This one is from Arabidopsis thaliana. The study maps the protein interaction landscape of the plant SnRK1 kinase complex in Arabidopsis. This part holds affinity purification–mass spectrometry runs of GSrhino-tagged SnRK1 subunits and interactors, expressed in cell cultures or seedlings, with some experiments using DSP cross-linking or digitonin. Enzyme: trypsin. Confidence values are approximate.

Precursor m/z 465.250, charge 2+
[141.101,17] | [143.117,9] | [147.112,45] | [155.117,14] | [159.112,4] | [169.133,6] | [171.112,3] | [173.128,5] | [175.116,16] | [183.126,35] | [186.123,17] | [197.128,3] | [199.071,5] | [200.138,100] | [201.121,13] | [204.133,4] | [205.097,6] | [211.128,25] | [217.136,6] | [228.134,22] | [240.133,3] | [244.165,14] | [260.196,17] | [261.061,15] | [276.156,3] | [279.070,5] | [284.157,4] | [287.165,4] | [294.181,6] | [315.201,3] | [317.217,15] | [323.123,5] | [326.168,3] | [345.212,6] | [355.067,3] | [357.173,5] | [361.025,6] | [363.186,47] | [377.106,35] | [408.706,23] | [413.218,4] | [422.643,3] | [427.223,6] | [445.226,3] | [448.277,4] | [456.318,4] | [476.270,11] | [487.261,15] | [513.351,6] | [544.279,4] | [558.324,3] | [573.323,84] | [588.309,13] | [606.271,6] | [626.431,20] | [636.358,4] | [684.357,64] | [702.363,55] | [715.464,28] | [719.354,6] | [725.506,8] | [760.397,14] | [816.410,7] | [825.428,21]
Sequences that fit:
1. NIEPISEK (prob. 99%)
Chemical formula: C40H68N10O15 | Theoretical neutral mass: 928.4866 Da | Precursor neutral mass: 928.485 Da | Order not shown by the fragments: N1-I2
Fragment matches:
y1: 147.112
int(IS-CO): 173.128
a2: 200.138
int(IS): 201.121
b2: 228.134
y2: 276.156
y5^2: 287.165
b3: 357.173
y3: 363.186
y4: 476.270
y5: 573.323
y6-H2O: 684.357
y6: 702.363